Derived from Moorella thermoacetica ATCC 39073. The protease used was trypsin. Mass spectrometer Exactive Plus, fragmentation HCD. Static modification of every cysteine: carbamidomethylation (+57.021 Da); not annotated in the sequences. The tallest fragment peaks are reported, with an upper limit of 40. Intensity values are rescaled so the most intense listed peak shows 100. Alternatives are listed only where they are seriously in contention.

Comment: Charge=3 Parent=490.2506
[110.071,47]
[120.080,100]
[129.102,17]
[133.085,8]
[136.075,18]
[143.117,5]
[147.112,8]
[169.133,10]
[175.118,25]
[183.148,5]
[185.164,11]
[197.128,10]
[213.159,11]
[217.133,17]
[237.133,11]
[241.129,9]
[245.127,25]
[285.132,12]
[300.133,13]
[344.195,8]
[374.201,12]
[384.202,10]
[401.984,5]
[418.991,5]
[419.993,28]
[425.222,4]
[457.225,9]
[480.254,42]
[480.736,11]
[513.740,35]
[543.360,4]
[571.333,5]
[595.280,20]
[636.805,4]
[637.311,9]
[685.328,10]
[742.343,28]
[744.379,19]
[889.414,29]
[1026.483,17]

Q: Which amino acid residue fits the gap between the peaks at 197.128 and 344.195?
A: Taking the difference yields 147.067, in agreement with phenylalanine (F), residue mass 147.068.

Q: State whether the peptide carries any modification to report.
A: The answer is no.

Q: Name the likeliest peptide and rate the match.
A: VPFVHFFDGFRT, firm, 99%

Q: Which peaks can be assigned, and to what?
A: 480.254 [y4], 595.280 [y5], 742.343 [y6], 889.414 [y7], 513.740 [y8 2+], 636.805 [y10 2+], 685.328 [y11 2+], 457.225 [y11 3+], 197.128 [b2], 344.195 [b3], 169.133 [a2], 217.133 [PF-CO internal], 237.133 [VH internal], 245.127 [PF internal], 285.132 [HF internal], 384.202 [FVH internal], 110.071 [Imm-H], 120.080 [Imm-F]